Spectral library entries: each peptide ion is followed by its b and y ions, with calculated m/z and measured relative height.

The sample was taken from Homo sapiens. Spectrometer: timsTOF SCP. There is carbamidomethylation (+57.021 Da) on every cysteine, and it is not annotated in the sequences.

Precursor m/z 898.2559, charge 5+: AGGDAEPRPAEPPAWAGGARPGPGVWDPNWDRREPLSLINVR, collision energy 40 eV
274.187 -> I=42 <y2>;
372.151 -> I=60 <b5>;
501.314 -> I=40 <y4>;
526.244 -> I=84 <b11²⁺>;
574.770 -> I=40 <b12²⁺>;
598.859 -> I=94 <y10²⁺>;
614.398 -> I=65 <y5>;
623.297 -> I=49 <b13²⁺>;
658.815 -> I=63 <b14²⁺>;
676.910 -> I=60 <y11²⁺>;
734.423 -> I=75 <y12²⁺>;
751.855 -> I=100 <b15²⁺>;
754.348 -> I=16 <b8>;
911.567 -> I=20 <y8>;
1040.610 -> I=38 <y9>;
1051.480 -> I=53 <b11>;
1083.527 -> I=15 <b23²⁺>;
1312.125 -> I=32 <b27²⁺>;
1316.623 -> I=39 <b14>

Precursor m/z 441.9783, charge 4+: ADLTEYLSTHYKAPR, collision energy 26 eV
300.155 -> I=49 <b3>;
343.209 -> I=53 <y3>;
386.217 -> I=100 <y6²⁺>;
471.304 -> I=69 <y4>;
480.257 -> I=69 <y8²⁺>;
536.799 -> I=60 <y9²⁺>;
634.367 -> I=68 <y5>;
771.426 -> I=42 <y6>

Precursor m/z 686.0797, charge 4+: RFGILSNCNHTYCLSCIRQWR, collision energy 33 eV
394.724 -> I=52 <b7²⁺>;
459.740 -> I=66 <y6²⁺>;
474.282 -> I=54 <b4>;
489.257 -> I=40 <y3>;
503.256 -> I=70 <y7²⁺>;
559.798 -> I=64 <y8²⁺>;
587.366 -> I=17 <b5>;
600.291 -> I=100 <b10²⁺>;
639.813 -> I=48 <y9²⁺>;
645.358 -> I=56 <y4>;
650.814 -> I=55 <b11²⁺>;
674.398 -> I=33 <b6>;
721.345 -> I=77 <y10²⁺>;
732.346 -> I=38 <b12²⁺>;
758.442 -> I=35 <y5>;
771.869 -> I=48 <y11²⁺>;
788.441 -> I=59 <b7>;
812.361 -> I=34 <b13²⁺>;
840.398 -> I=57 <y12²⁺>;
897.420 -> I=27 <y13²⁺>;
948.472 -> I=27 <b8>;
977.435 -> I=24 <y14²⁺>;
1034.457 -> I=53 <y15²⁺>;
1062.515 -> I=34 <b9>

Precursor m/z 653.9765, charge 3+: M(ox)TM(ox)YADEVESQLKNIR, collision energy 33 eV
249.090 -> I=61 <b2>;
386.245 -> I=21 <y6²⁺>;
396.126 -> I=18 <b3>;
402.246 -> I=40 <y3>;
429.761 -> I=100 <y7²⁺>;
494.283 -> I=26 <y8²⁺>;
530.341 -> I=56 <y4>;
543.817 -> I=86 <y9²⁺>;
559.189 -> I=50 <b4>;
608.338 -> I=99 <y10²⁺>;
630.226 -> I=49 <b5>;
643.425 -> I=45 <y5>;
665.852 -> I=72 <y11²⁺>;
701.370 -> I=61 <y12²⁺>;
745.253 -> I=35 <b6>;
771.484 -> I=33 <y6>;
782.902 -> I=50 <y13²⁺>;
856.420 -> I=45 <y14²⁺>;
858.516 -> I=26 <y7>;
874.296 -> I=39 <b7>;
906.943 -> I=37 <y15²⁺>;
987.558 -> I=6 <y8>;
1086.627 -> I=20 <y9>;
1215.669 -> I=24 <y10>;
1330.696 -> I=35 <y11>

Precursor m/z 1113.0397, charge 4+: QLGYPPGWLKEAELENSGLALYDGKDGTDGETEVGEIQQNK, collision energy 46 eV
242.150 -> I=78 <b2>;
299.171 -> I=61 <b3>;
389.214 -> I=52 <y3>;
462.235 -> I=92 <b4>;
517.273 -> I=37 <y4>;
630.357 -> I=51 <y5>;
759.400 -> I=30 <y6>;
816.421 -> I=92 <y7>;
913.460 -> I=100 <b16²⁺>;
915.489 -> I=22 <y8>;
952.945 -> I=53 <y18²⁺>;
1012.525 -> I=43 <b9>;
1091.990 -> I=33 <y20²⁺>

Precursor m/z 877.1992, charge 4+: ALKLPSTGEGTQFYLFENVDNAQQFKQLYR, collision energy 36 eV
313.223 -> I=66 <b3>;
338.182 -> I=14 <y2>;
426.307 -> I=58 <b4>;
449.256 -> I=33 <b9²⁺>;
451.266 -> I=22 <y3>;
477.766 -> I=57 <b10²⁺>;
523.360 -> I=14 <b5>;
528.290 -> I=31 <b11²⁺>;
579.325 -> I=43 <y4>;
591.325 -> I=23 <y9²⁺>;
592.320 -> I=56 <b12²⁺>;
610.392 -> I=36 <b6>;
648.346 -> I=42 <y10²⁺>;
665.854 -> I=47 <b13²⁺>;
705.860 -> I=40 <y11²⁺>;
707.420 -> I=37 <y5>;
711.440 -> I=27 <b7>;
747.385 -> I=25 <b14²⁺>;
755.394 -> I=46 <y12²⁺>;
768.461 -> I=15 <b8>;
803.927 -> I=100 <b15²⁺>;
812.416 -> I=39 <y13²⁺>;
854.488 -> I=35 <y6>;
876.937 -> I=34 <y14²⁺>;
877.462 -> I=28 <b16²⁺>;
897.504 -> I=31 <b9>;
941.983 -> I=43 <b17²⁺>;
950.471 -> I=80 <y15²⁺>;
954.525 -> I=6 <b10>;
982.547 -> I=14 <y7>;
1007.013 -> I=44 <y16²⁺>;
1055.573 -> I=11 <b11>;
1088.545 -> I=34 <y17²⁺>;
1110.605 -> I=17 <y8>;
1162.079 -> I=14 <y18²⁺>;
1163.073 -> I=6 <b21²⁺>;
1183.632 -> I=34 <b12>;
1295.686 -> I=16 <y10>

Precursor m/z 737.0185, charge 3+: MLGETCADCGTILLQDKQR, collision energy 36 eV
245.132 -> I=67 <b2>;
302.153 -> I=47 <b3>;
303.178 -> I=38 <y2>;
394.225 -> I=56 <y6²⁺>;
431.196 -> I=31 <b4>;
431.272 -> I=100 <y3>;
532.244 -> I=25 <b5>;
546.299 -> I=36 <y4>;
586.343 -> I=32 <y10²⁺>;
674.358 -> I=63 <y5>;
723.872 -> I=54 <y12²⁺>;
759.391 -> I=33 <y13²⁺>;
787.442 -> I=53 <y6>;
839.406 -> I=62 <y14²⁺>;
878.338 -> I=40 <b8>;
889.930 -> I=51 <y15²⁺>;
900.526 -> I=26 <y7>;
982.962 -> I=84 <y17²⁺>;
1013.610 -> I=24 <y8>;
1331.710 -> I=12 <y11>

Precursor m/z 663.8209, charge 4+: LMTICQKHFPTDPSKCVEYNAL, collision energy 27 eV
346.180 -> I=53 <b3>;
480.245 -> I=64 <y4>;
580.291 -> I=100 <b9²⁺>;
619.294 -> I=42 <b5>;
679.341 -> I=92 <b11²⁺>;
736.855 -> I=59 <b12²⁺>;
892.945 -> I=65 <b15²⁺>;
1472.703 -> I=36 <b12>